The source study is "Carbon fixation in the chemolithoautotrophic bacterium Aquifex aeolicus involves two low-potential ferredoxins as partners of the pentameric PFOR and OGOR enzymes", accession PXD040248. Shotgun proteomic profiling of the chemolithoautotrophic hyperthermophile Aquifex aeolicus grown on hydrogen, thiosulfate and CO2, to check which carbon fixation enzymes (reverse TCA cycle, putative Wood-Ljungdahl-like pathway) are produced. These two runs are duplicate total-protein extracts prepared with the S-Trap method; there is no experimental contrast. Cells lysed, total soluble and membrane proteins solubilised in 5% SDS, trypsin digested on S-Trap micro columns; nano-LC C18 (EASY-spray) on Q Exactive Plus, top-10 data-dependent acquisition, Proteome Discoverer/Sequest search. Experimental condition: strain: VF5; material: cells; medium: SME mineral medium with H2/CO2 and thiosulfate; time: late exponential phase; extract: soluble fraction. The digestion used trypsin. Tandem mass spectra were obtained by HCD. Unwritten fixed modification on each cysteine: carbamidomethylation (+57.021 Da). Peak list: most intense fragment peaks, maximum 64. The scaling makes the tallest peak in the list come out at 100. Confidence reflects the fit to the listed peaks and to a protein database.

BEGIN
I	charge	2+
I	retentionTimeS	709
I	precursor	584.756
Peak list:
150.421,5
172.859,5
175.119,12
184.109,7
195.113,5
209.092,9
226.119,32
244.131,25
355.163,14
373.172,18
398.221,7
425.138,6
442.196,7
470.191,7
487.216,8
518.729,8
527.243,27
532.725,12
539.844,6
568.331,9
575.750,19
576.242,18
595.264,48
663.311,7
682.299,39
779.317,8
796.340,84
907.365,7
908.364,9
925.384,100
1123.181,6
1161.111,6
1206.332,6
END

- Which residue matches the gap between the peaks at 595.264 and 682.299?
  Subtraction gives 87.035, which matches the residue mass of serine (S) (87.032).

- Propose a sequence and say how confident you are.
  DKENSPCYR
Conf.: firm

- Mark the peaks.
  925.384: y7+
796.340: y6+
595.264: y4+
682.299: y5+
226.119: b2-H2O+
527.243: y8++
244.131: b2+
575.750: precursor-H2O++
373.172: b3+
576.242: precursor-NH3++
355.163: b3-H2O+
175.119: y1+
908.364: y7-NH3+
487.216: b4+
518.729: y8-NH3++
779.317: y6-NH3+
470.191: b4-NH3+
907.365: y7-H2O+

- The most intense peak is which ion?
  mz=925.384; ion=y7+; description=the last 7 residues (ENSPCYR), charge 1+